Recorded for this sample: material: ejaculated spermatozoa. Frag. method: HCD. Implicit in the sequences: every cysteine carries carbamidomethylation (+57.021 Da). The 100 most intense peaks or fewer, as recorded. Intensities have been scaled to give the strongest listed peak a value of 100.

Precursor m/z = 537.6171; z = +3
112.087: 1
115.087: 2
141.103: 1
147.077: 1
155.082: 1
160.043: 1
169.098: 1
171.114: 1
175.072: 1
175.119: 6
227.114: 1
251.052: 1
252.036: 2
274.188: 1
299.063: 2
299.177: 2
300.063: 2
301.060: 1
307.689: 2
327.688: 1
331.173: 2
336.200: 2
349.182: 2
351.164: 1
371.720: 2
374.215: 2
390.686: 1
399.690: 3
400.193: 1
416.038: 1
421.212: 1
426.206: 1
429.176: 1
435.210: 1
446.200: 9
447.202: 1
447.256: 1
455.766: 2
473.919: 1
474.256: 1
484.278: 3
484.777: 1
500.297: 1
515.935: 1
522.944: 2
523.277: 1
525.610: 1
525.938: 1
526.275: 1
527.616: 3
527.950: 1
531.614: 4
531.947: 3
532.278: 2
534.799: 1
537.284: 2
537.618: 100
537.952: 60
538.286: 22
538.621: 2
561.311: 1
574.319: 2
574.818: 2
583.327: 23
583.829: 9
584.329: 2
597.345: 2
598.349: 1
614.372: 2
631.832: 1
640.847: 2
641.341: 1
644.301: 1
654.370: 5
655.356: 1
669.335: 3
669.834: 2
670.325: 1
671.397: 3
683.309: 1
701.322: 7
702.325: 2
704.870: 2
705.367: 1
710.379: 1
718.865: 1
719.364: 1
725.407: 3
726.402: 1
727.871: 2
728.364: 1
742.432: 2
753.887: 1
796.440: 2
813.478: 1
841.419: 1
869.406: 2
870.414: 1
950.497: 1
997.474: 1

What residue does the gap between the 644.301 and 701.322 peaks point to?
Observed difference: 57.021. Matching residue: glycine (G). Residue mass: 57.021.

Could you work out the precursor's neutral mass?
It comes to 1609.829 Da, via (m/z − 1.00728) × 3.

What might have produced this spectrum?
1. SSRDPTGPAAGPSRVR (99%)

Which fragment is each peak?
175.119 y1, 274.188 y2, 614.372 y5, 307.689 y5^2, 671.397 y6, 336.200 y6^2, 742.432 y7, 371.720 y7^2, 813.478 y8, 455.766 y9^2, 484.278 y10^2, 534.799 y11^2, 583.327 y12^2, 640.847 y13^2, 175.072 b2, 331.173 b3, 446.200 b4, 644.301 b6, 701.322 b7, 351.164 b7^2, 399.690 b8^2, 869.406 b9, 435.210 b9^2, 997.474 b11, 669.335 b14^2, 718.865 b15^2, 500.297 y4-NH3, 597.345 y5-NH3, 299.177 y5-NH3^2, 654.370 y6-NH3, 327.688 y6-NH3^2, 725.407 y7-NH3, 796.440 y8-NH3, 447.256 y9-NH3^2, 574.319 y12-H2O^2, 574.818 y12-NH3^2, 631.832 y13-H2O^2, 710.379 y14-NH3^2, 753.887 y15-NH3^2, 429.176 b4-NH3, 683.309 b7-H2O, 390.686 b8-H2O^2, 426.206 b9-H2O^2, 147.077 a2, 841.419 a9, 531.614 p-H2O^3, 537.618 p^3, 141.103 internal-PA-CO, 155.082 internal-GP, 169.098 internal-PA, 112.087 immonium R-NH3, 400.193 b8^2 iso1, 447.202 b4 iso1, 484.777 y10^2 iso1, 531.947 p-H2O^3 iso1, 532.278 p-H2O^3 iso2, 537.952 p^3 iso1, 538.286 p^3 iso2, 538.621 p^3 iso3, 583.829 y12^2 iso1, 584.329 y12^2 iso2, 598.349 y5-NH3 iso1, 669.834 b14^2 iso1, 702.325 b7 iso1, 719.364 b15^2 iso1, 870.414 b9 iso1

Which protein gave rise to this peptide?
Ferritin, mitochondrial (FTMT, Q8N4E7), residues 54 to 69.

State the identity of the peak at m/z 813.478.
The signal at m/z 813.478 is annotated y8: the last 8 residues (AAGPSRVR), charge 1+.

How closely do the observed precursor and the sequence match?
The mass error is +0.6 ppm, as the calculated m/z is 537.6168.